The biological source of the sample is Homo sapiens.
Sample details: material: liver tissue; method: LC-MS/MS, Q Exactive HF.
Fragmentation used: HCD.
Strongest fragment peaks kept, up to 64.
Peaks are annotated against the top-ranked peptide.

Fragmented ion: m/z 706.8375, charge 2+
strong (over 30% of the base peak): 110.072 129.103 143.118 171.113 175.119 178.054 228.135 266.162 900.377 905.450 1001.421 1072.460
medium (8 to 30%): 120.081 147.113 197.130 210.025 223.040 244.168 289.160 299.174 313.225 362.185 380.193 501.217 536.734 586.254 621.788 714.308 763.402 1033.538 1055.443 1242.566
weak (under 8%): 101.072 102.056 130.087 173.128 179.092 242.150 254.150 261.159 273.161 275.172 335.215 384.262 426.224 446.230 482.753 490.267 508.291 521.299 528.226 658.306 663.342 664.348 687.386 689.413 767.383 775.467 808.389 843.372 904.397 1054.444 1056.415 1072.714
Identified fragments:
175.119: y1 +R
289.160: y2 +N
426.224: y3 +H
586.254: y4 +C(cam)
714.308: y5 +Q
900.377: y7 +GE
1001.421: y8 +T
501.217: y8++
1072.460: y9 +A
536.734: y9++
1242.566: y11 +GI
621.788: y11++
171.113: b2 +GI
228.135: b3 +G
1054.444: y9-H2O
1055.443: y9-NH3
528.226: y9-NH3++
143.118: a2
242.150: int GIA
101.072: Q immonium
102.056: E immonium
110.072: H immonium
Matches:
  GIGIATGEQC(cam)HNR | secure
Mods: carbamidomethylation on C10
Mass error: -1.6 ppm
Explained intensity: 54%
Bonds covered: 10 of 12
Source protein: Mitochondrial enolase superfamily member 1 (ENOSF1, Q7L5Y1)
Protein positions: 298-310
Organism: Homo sapiens
Observed mass: 1411.660 Da
Probably co-isolated: EIHKPGYLANDR, charge 2, m/z 706.87; its peaks: b3 380.193, b4 508.291, y8 905.450, y9 1033.538